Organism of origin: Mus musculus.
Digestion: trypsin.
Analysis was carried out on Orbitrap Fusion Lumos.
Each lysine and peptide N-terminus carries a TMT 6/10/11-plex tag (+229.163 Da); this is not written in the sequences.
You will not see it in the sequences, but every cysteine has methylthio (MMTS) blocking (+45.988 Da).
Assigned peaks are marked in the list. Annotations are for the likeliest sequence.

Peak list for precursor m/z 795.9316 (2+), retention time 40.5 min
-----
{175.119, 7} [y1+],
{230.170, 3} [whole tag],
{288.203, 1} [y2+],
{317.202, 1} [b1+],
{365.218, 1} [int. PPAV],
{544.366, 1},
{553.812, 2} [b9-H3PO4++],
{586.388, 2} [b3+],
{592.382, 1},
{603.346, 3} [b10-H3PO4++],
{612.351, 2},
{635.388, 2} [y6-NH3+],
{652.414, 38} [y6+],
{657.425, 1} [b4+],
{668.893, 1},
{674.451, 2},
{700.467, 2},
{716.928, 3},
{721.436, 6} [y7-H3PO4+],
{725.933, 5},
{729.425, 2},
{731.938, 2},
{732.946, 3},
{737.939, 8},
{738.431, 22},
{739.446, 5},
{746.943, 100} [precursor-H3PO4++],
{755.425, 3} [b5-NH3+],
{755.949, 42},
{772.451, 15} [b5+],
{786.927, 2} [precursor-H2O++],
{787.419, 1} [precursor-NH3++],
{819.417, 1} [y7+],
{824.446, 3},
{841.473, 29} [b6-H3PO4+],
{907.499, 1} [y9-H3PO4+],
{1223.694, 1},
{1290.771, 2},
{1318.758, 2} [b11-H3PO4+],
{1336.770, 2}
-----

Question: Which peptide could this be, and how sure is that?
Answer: {"SLRADS[Phospho]PPAVIR": "almost certain"}

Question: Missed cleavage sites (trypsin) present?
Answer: Cleavage was missed after R3, for a total of 1.

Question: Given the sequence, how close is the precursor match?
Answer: m/z calculated: 795.9319. Resulting error: -0.4 ppm.